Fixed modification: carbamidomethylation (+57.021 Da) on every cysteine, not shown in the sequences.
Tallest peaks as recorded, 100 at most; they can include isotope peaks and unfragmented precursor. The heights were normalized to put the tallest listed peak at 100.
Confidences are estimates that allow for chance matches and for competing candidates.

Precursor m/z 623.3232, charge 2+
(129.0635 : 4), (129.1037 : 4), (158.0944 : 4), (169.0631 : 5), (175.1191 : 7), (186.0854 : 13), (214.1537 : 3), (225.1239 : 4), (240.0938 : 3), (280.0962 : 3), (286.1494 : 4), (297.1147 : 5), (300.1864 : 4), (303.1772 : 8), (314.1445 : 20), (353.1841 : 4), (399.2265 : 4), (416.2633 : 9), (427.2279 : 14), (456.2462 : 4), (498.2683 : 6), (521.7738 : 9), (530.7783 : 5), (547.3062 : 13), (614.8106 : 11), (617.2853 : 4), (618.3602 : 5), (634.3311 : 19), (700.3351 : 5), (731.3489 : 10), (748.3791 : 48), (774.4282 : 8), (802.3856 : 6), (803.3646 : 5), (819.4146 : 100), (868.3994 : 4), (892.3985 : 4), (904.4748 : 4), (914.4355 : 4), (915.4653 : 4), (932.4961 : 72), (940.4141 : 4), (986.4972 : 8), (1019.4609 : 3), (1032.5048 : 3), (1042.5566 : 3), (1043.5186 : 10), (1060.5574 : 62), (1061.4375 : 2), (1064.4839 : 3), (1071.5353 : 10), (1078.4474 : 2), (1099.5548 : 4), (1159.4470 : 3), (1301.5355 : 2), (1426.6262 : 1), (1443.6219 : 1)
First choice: GQQLANSMLQR (confidence 99%)
Modifications: none
Formula: C50H88N18O17S
Error: +1.8 ppm
Explained intensity: 80%
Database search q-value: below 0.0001
Annotated peaks:
* 175.12 = y1
* 303.18 = y2
* 416.26 = y3
* 547.31 = y4
* 634.33 = y5
* 748.38 = y6
* 819.41 = y7
* 932.50 = y8
* 1060.56 = y9
* 530.78 = y9^2
* 186.09 = b2
* 314.14 = b3
* 427.23 = b4
* 498.27 = b5
* 1071.54 = b10
* 731.35 = y6-NH3
* 802.39 = y7-NH3
* 915.47 = y8-NH3
* 1042.56 = y9-H2O
* 1043.52 = y9-NH3
* 521.77 = y9-H2O^2
* 169.06 = b2-NH3
* 297.11 = b3-NH3
* 158.09 = a2
* 286.15 = a3
* 614.81 = prec-NH3^2

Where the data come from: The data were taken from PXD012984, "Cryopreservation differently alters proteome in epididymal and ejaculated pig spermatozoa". Source species: Sus scrofa domesticus. Cleavage enzyme: trypsin. MS instrument: TripleTOF 5600.